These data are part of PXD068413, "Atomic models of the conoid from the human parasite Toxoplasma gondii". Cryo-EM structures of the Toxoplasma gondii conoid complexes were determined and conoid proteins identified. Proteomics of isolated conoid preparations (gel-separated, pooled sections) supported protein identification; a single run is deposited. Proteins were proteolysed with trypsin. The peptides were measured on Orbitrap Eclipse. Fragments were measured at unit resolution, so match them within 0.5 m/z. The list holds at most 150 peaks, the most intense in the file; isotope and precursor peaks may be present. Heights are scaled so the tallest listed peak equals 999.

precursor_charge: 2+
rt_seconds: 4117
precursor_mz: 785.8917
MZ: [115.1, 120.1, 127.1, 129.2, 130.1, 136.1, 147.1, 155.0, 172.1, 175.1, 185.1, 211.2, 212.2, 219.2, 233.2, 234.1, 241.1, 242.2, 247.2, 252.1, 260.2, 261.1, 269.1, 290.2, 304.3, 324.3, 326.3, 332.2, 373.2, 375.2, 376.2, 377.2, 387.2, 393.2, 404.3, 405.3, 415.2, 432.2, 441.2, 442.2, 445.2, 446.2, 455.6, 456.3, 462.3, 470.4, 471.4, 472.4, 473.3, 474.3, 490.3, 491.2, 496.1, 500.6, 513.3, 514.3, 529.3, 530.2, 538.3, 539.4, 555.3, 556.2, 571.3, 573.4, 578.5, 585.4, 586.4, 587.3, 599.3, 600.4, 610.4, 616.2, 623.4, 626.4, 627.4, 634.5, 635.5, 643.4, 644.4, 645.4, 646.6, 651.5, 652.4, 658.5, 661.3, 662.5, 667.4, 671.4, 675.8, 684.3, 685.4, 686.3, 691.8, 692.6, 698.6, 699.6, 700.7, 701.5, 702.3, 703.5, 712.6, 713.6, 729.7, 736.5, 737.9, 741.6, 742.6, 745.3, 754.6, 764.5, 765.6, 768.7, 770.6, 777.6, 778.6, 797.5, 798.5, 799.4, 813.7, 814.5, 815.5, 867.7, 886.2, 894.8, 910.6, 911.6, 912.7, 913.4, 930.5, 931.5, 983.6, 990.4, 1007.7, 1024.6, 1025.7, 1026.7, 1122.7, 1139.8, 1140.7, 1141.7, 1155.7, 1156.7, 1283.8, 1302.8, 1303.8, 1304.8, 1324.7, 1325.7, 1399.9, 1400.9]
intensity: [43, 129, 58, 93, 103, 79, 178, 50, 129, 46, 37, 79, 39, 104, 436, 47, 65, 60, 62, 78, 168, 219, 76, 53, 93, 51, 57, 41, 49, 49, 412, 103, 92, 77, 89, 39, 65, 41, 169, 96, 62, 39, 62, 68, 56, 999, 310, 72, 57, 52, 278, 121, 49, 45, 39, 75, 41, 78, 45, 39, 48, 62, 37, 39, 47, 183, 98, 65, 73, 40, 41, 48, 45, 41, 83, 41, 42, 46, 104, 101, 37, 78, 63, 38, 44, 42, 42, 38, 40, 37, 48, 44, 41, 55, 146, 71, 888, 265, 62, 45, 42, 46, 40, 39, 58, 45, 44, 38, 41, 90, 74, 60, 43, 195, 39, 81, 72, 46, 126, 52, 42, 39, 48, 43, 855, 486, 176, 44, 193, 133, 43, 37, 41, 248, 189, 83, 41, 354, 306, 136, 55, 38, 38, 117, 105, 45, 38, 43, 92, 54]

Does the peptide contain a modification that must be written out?
The answer is no.

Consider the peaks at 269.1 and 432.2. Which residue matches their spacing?
A residue mass of 163.1, that of tyrosine (Y), matches the observed gap of 163.1.

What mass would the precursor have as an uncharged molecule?
Multiplying (m/z − 1.00728) by 2 gives a neutral mass of 1569.769 Da.

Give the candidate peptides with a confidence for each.
1) GNPYDNPDIDPLIK 99%

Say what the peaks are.
- 129.2: y1-H2O
- 130.1: y1-NH3
- 136.1: imm(Y)
- 147.1: y1
- 155.0: b2-NH3
- 172.1: b2
- 241.1: a3
- 252.1: b3-NH3
- 260.2: y2
- 269.1: b3
- 373.2: y3
- 404.3: a4
- 415.2: b4-NH3
- 432.2: b4
- 470.4: y4
- 471.4: y4 iso1
- 529.3: b5-H2O
- 530.2: b5-NH3
- 585.4: y5
- 644.4: b6-NH3
- 661.3: b6
- 698.6: y6
- 699.6: y6 iso1
- 700.7: y12^2
- 910.6: y8
- 911.6: y8 iso1
- 1024.6: y9
- 1025.7: y9 iso1
- 1122.7: y10-NH3
- 1139.8: y10
- 1140.7: y10 iso1
- 1302.8: y11
- 1303.8: y11 iso1

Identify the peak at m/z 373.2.
The m/z 373.2 peak is y3, meaning the last 3 residues (LIK), charge 1+.

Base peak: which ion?
That peak, m/z 470.4, is y4: the last 4 residues (PLIK), charge 1+.

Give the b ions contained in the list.
b2, b3, b4 and b6.

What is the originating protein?
Uncharacterized protein (TGME49_236160, S8GE16), residues 495 to 508.